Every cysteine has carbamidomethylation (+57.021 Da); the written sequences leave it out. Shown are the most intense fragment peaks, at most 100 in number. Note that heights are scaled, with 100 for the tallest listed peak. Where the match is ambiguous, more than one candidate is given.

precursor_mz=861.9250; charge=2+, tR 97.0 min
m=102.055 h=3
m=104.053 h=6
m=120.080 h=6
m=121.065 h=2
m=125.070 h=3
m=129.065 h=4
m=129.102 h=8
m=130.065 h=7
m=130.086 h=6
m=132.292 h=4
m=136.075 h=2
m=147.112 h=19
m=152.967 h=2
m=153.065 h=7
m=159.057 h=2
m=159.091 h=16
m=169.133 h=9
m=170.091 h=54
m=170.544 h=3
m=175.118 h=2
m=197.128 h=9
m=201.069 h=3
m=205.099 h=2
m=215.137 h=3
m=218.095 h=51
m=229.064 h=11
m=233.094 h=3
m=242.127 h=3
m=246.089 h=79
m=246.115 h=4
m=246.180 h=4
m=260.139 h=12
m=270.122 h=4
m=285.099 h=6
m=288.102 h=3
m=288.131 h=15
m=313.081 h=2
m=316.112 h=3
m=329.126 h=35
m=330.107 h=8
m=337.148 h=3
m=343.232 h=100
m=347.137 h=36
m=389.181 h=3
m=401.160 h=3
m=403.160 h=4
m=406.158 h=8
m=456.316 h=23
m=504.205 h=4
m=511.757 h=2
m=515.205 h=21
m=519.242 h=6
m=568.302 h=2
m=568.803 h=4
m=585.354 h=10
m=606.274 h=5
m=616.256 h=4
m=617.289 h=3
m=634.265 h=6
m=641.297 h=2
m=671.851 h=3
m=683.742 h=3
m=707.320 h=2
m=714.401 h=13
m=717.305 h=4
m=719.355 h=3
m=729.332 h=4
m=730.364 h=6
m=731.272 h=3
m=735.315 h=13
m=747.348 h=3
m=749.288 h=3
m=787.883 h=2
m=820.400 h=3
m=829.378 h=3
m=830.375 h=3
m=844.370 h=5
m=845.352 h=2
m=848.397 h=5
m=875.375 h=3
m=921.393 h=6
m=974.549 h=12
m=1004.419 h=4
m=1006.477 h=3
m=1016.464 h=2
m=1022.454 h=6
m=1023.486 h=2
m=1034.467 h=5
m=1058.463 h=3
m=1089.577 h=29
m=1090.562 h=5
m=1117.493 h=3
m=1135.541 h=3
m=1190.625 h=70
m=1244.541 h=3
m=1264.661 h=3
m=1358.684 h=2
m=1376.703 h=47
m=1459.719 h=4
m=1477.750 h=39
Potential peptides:
1) NMTWTDIFEEIPVK, probability 99%
Modified residues: none
Molecular formula: C79H119N17O24S
Calculated monoisotopic mass: 1721.8335 Da
Error: +1.2 ppm
Order taken from the database: N1-M2, I7-F8
Annotated peaks: 102.055 [immonium E], 104.053 [immonium M], 120.080 [immonium F], 129.102 [y1-H2O], 130.086 [y1-NH3], 147.112 [y1], 159.091 [immonium W], 169.133 [internal-PV-CO], 197.128 [internal-PV], 205.099 [internal-MT-CO], 218.095 [a2], 229.064 [b2-NH3], 233.094 [internal-MT], 246.089 [b2], 246.180 [y2], 260.139 [internal-TW-CO], 270.122 [internal-TW-H2O], 288.131 [internal-TW], 329.126 [b3-H2O], 330.107 [b3-NH3], 343.232 [y3], 347.137 [b3], 389.181 [internal-TWT], 403.160 [internal-WTD], 406.158 [internal-FEE], 456.316 [y4], 504.205 [internal-TWTD], 515.205 [b4-H2O], 519.242 [internal-IFEE], 585.354 [y5], 616.256 [b5-H2O], 634.265 [b5], 714.401 [y6], 731.272 [b6-H2O], 749.288 [b6], 844.370 [b7-H2O], 845.352 [b7-NH3], 974.549 [y8], 1089.577 [y9], 1190.625 [y10], 1358.684 [y11-H2O], 1376.703 [y11], 1477.750 [y12]

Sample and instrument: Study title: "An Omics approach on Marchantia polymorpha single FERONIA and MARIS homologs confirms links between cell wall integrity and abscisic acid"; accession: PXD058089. The sample under study is from Marchantia polymorpha. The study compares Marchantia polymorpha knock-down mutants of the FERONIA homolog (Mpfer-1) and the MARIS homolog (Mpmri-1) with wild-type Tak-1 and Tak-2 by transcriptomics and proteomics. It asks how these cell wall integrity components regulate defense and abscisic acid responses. The sample: run type: fraction series; material: thallus with rhizoids; pooled conditions: Tak-1, Tak-2, Mpfer-1, Mpmri-1; extract: strong cation exchange fractionation; fraction: SCX fraction 8. The peptides result from digestion with trypsin. The instrument in this experiment was Q Exactive Plus; ions were fragmented by HCD.